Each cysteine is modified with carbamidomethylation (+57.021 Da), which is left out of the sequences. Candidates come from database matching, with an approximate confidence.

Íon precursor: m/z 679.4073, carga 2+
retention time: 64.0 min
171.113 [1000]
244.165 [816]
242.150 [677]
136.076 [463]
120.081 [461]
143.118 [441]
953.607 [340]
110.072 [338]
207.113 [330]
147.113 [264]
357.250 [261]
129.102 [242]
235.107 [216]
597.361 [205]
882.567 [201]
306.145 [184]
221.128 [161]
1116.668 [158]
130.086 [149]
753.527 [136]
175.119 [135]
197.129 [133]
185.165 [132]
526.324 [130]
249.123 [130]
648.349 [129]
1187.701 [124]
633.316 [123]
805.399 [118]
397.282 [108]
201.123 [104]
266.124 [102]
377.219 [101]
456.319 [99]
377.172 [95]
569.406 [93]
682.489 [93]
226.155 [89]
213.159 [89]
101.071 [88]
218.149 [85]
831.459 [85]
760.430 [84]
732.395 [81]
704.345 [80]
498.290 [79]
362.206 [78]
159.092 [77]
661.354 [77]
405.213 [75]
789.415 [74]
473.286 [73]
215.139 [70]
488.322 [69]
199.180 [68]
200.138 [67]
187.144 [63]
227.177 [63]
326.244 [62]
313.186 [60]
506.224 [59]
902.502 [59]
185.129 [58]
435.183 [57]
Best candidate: VAAYAEALLVIPK
Probability: 0.99
PTMs: none
Elemental formula: C65H108N14O17
Intensity explained: 66%
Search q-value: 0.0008
From protein: Chaperonin (PSYICH_LOCUS12621, A0A9P0D070)
Position in protein: 436-448
Protein's organism: Psylliodes chrysocephalus
Peptide ends: one end was not made by the enzyme
Peaks accounted for:
m/z 171.113: b2
m/z 244.165: y2
m/z 242.150: b3
m/z 136.076: immonium Y
m/z 143.118: a2
m/z 953.607: y9
m/z 207.113: AY-CO internal
m/z 147.113: y1
m/z 357.250: y3
m/z 129.102: y1-H2O
m/z 235.107: AY internal
m/z 882.567: y8
m/z 306.145: AAY internal
m/z 1116.668: y10
m/z 130.086: y1-NH3
m/z 753.527: y7
m/z 185.165: LV-CO internal
m/z 1187.701: y11
m/z 397.282: ALLV internal
m/z 377.219: a4
m/z 456.319: y4
m/z 569.406: y5
m/z 682.489: y6
m/z 226.155: y2-H2O
m/z 213.159: LV internal
m/z 405.213: b4
m/z 789.415: b8
m/z 199.180: LL-CO internal
m/z 227.177: LL internal
m/z 326.244: LLV internal
m/z 902.502: b9
m/z 185.129: AL internal

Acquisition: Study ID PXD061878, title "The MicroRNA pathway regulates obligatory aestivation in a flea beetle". Organism: Psylliodes chrysocephalus. Experimental condition: material: whole body, adult females (pool of 4). Peptides were generated by digestion with trypsin. Fragment spectra were generated by HCD and measured on Q Exactive.